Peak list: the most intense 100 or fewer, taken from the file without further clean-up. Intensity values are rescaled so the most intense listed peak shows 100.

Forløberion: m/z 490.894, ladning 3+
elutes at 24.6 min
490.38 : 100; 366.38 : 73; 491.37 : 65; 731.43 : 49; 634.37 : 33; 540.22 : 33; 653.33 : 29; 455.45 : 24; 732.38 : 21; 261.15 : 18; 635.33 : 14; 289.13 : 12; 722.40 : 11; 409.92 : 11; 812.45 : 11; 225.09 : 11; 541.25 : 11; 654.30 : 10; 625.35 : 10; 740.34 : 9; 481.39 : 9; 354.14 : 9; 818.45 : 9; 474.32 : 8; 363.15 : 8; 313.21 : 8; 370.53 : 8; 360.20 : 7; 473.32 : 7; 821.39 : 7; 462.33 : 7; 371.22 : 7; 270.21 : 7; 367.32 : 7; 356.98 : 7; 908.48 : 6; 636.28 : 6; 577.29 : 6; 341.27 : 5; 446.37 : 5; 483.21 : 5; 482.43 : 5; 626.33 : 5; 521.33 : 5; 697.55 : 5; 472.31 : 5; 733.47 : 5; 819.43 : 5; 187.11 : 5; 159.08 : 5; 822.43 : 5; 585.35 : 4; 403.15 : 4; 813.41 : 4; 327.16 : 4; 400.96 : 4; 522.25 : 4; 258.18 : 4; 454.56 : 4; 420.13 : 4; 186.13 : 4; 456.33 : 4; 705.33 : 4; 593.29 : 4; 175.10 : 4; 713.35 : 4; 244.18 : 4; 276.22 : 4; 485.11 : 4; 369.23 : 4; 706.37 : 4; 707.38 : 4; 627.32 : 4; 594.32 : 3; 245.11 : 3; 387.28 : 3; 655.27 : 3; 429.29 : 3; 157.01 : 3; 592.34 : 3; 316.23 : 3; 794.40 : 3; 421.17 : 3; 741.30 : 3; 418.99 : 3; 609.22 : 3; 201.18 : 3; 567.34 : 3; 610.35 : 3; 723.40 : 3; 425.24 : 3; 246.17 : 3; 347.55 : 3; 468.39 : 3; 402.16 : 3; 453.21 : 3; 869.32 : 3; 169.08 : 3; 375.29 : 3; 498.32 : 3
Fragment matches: {"366.38": "y7++", "731.43": "y7", "634.37": "y6", "540.22": "b5", "653.33": "b6", "732.38": "y7 isotope", "289.13": "y5++", "409.92": "y8++", "225.09": "b2", "541.25": "b5 isotope", "654.30": "b6 isotope", "625.35": "a6", "740.34": "b7", "354.14": "b3", "818.45": "y8", "363.15": "y3", "370.53": "b7++", "462.33": "y4", "577.29": "y5", "483.21": "b4", "258.18": "y2-H2O", "276.22": "y2", "741.30": "b7 isotope"}
Best match: SHEEGISPGDVSEK
Assignment confidence: secure
Modifications: none
Chemical formula: C60H95N17O26
Calculated mass: 1469.6634 Da
Share of listed intensity explained: 41%
Cleavages seen: 11 of 13
Precursor neutral mass: 1469.660 Da
Residues the ladder does not order: S1-H2, E13-K14

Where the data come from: The sample: organism: enrichment culture (Acetobacterium wieringae and Comamonas sp.); material: cells; medium: H2/bicarbonate minimal medium; treatment: isoprene; time: 10 days. Peptides were generated by digestion with trypsin. Fragmentation was carried out by HCD, with Orbitrap Fusion Lumos as the instrument. MS2 resolution: low (0.5 m/z tolerance).